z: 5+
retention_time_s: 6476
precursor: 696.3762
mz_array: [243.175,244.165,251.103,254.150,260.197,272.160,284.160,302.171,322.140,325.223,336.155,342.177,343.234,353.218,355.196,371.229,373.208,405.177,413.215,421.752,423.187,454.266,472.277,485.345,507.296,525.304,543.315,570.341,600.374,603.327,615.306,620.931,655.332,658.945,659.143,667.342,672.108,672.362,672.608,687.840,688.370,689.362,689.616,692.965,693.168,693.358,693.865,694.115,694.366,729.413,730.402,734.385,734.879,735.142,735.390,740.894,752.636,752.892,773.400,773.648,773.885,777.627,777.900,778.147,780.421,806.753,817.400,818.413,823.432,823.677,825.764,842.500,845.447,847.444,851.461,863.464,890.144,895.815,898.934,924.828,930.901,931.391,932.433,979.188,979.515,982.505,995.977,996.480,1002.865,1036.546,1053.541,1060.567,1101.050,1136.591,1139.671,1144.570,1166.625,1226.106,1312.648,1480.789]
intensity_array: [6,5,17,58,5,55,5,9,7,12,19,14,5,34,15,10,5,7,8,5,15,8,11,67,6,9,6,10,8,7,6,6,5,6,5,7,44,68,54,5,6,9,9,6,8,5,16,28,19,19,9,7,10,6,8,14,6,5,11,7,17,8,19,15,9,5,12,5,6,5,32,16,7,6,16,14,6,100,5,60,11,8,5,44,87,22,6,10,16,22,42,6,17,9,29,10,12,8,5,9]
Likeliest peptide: GITVTAYSPLGSPDRPWAKPEDPSLLEDPKIK
Estimated probability: 0.99
Mods: none
Matched peaks:
260.197 y2
485.345 y4
243.175 y4++
600.374 y5
729.413 y6
842.500 y7
421.752 y7++
1139.671 y10
570.341 y10++
1480.789 y13
740.894 y13++
806.753 y21+++
825.764 y22+++
863.464 y23+++
895.815 y24+++
924.828 y25+++
979.188 y26+++
1002.865 y27+++
1036.546 y28+++
272.160 b3
371.229 b4
472.277 b5
543.315 b6
1060.567 b11
254.150 b3-H2O
353.218 b4-H2O
454.266 b5-H2O
525.304 b6-H2O
688.370 b7-H2O
244.165 a3
343.234 a4
692.965 prec-NH3^5
251.103 YS internal
284.160 TVT-H2O internal
302.171 TVT internal
322.140 AYS internal
336.155 TAY internal
355.196 KPE internal
373.208 TVTA internal
423.187 TAYS internal
655.332 PSLLED internal
693.168 prec-NH3^5 M+1
979.515 y26+++ M+1

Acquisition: Sampled organism(s): Homo sapiens. Sample conditions: material: glioblastoma cell line cells. Acquired with HCD fragmentation.